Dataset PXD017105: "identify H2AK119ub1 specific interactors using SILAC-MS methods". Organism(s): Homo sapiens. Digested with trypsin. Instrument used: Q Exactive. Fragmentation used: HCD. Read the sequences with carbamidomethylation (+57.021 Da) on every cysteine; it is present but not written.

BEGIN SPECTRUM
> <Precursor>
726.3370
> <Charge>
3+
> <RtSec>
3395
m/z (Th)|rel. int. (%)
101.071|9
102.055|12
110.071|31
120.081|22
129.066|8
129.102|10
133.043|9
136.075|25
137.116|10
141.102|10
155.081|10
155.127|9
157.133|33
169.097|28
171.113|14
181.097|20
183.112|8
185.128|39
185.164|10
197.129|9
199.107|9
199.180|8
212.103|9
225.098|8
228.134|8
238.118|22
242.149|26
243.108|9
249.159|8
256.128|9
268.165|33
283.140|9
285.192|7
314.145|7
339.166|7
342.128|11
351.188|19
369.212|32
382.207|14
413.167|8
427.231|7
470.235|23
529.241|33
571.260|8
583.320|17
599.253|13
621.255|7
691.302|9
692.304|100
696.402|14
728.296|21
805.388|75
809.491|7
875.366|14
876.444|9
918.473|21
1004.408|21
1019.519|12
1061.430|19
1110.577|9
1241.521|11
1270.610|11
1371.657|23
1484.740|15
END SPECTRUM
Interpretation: TSSHWEFEGPTIIYCPSR[+10.0083] 0.99
Molecular formula: C91[13C]6H139N21[15N]4O30S | Matched intensity: 56% | Backbone bonds with an ion: 12 of 17 | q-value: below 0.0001 | Source protein: Bifunctional 3'-5' exonuclease/ATP-dependent helicase WRN (WRN, Q14191) | Residues the ladder does not order: T1-W5, P16-S17
Fragment assignments: 692.304 = y5 | 805.388 = y6 | 185.128 = y1 | 529.241 = y4 | 369.212 = y3 | 110.071 = Imm-H | 136.075 = Imm-Y | 120.081 = Imm-F | 238.118 = internal-GPT-H2O | 1004.408 = b8 | 918.473 = y7 | 728.296 = b6 | 181.097 = internal-PT-H2O | 1061.430 = b9 | 875.366 = b7 | 171.113 = internal-PT-CO | 599.253 = b5 | 1019.519 = y8 | 102.055 = Imm-E | 1241.521 = b11-H2O | 155.081 = internal-GP | 199.107 = internal-PT | 256.128 = internal-GPT | 133.043 = Imm-C(cam) | 225.098 = internal-SH | 571.260 = a5